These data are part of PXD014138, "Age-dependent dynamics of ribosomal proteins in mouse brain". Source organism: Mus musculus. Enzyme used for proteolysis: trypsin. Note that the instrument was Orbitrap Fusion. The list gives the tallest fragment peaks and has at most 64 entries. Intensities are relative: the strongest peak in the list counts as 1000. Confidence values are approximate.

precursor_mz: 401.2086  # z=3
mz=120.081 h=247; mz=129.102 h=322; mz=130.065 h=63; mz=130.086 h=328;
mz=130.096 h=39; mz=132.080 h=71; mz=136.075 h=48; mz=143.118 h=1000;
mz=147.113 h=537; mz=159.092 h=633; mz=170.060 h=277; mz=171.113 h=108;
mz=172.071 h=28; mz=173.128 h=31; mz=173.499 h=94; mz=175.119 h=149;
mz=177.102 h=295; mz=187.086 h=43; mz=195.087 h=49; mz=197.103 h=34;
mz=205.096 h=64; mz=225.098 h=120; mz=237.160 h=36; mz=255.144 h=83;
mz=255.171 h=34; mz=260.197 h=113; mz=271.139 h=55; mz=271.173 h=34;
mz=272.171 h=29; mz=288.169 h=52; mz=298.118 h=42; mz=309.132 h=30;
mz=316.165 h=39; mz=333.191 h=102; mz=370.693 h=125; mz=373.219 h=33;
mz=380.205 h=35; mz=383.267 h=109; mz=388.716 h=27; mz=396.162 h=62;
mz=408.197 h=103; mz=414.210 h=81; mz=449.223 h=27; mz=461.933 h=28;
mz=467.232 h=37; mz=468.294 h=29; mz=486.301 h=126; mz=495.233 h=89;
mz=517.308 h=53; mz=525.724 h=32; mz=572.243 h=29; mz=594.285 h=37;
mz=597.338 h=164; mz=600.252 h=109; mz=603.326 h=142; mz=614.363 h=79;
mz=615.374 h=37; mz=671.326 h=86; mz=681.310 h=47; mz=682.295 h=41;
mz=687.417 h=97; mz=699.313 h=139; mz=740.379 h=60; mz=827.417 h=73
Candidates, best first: {"GIGFSHGNVWK": 0.99}
Modifications: none
Calculated mass: 1200.6040 Da
Error: -0.0 ppm
Explained intensity: 63%
Bonds covered: 6 of 10
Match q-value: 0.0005
Measured neutral mass: 1200.604 Da
Residues whose order the peaks leave open: G1-I2, G3-F4, G7-V9
Fragment annotation:
147.113 → y1
333.191 → y2
603.326 → y5
740.379 → y6
370.693 → y6 2+
827.417 → y7
414.210 → y7 2+
171.113 → b2
129.102 → y1-H2O
130.086 → y1-NH3
316.165 → y2-NH3
143.118 → a2
172.071 → internal GN
177.102 → internal GF-CO
195.087 → internal HG
197.103 → internal SH-CO
205.096 → internal GF
225.098 → internal SH
271.139 → internal GNV
309.132 → internal HGN
396.162 → internal SHGN
408.197 → internal HGNV
120.081 → imm(F)
159.092 → imm(W)